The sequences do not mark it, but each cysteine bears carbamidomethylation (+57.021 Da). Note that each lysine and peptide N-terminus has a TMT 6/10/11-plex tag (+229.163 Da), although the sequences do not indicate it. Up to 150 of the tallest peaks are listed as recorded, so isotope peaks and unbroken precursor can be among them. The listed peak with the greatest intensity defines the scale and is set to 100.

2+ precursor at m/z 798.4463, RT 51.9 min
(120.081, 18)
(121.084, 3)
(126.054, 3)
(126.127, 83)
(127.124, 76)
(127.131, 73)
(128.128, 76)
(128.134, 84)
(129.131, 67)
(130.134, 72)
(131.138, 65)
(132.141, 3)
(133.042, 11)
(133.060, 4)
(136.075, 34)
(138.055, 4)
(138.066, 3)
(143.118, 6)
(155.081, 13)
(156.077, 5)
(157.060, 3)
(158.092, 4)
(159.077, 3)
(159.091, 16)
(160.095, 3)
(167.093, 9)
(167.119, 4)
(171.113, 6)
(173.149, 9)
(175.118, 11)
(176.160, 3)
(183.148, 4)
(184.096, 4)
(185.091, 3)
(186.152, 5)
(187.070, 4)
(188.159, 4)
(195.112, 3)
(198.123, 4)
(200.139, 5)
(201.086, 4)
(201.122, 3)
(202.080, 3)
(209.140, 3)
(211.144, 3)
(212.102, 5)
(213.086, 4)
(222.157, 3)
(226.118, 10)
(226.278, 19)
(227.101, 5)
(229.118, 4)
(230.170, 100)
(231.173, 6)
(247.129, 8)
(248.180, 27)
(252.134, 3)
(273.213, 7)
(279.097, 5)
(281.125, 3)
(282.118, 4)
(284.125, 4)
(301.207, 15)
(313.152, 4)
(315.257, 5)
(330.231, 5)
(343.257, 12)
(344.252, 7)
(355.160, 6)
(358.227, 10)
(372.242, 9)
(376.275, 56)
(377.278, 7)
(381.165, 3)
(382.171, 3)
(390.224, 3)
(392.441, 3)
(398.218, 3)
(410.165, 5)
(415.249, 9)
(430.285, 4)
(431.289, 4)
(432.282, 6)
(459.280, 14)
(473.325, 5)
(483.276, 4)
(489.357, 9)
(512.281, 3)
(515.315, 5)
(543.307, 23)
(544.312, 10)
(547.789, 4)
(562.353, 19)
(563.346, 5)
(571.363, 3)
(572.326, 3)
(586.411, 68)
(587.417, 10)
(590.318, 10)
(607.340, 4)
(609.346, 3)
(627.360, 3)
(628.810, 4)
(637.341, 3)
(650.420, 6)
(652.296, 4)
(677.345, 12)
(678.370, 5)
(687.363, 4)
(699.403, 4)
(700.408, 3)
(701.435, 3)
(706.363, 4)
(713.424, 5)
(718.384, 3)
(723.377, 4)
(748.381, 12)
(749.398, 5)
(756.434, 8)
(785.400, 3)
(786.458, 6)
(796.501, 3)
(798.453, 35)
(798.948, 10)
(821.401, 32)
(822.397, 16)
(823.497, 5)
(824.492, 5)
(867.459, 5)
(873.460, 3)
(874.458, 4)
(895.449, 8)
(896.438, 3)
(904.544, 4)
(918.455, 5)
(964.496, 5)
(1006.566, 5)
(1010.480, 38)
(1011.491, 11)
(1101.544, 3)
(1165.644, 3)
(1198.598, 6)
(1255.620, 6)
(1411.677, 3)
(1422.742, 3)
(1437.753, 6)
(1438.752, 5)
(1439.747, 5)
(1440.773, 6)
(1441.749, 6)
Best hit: AASMSAFDPLK
Conf.: confident, 99%
Modifications: only the fixed ones | Calculated mass: 1594.8795 Da | Precursor error: -0.9 ppm | Share of listed intensity explained: 58% | Bond coverage: 10 of 10 | From protein: Protein TFG (TFG, Q92734) | Position in protein: 162-172 | Protein's organism: Homo sapiens | Precursor neutral mass: 1594.878 Da
Fragment matches:
- 230.17: cleaved tag
- 128.13: reporter ion
- 126.13: reporter ion
- 127.12: reporter ion
- 128.13: reporter ion
- 127.13: reporter ion
- 130.13: reporter ion
- 586.41: y3
- 129.13: reporter ion
- 131.14: reporter ion
- 376.28: y1
- 1010.48: b8
- 120.08: imm F
- 301.21: b1
- 459.28: b3
- 677.35: b5
- 748.38: b6
- 1011.49: b8 13C
- 587.42: y3 13C
- 590.32: b4
- 372.24: b2
- 489.36: y2
- 895.45: b7
- 344.25: a2
- 273.21: a1
- 377.28: y1 13C
- 231.17: cleaved tag 13C
- 867.46: a7
- 1006.57: y7
- 701.44: y4
- 132.14: reporter ion 13C
- 121.08: imm F 13C

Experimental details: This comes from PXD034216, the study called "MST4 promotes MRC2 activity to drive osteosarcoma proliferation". Derived from Homo sapiens. Recorded for this sample: strain: SaOS-2; material: osteosarcoma cells; tmt mix: MST4 overexpression and empty vector control, three replicates each. Protease: trypsin. These are HCD spectra acquired on Orbitrap Fusion.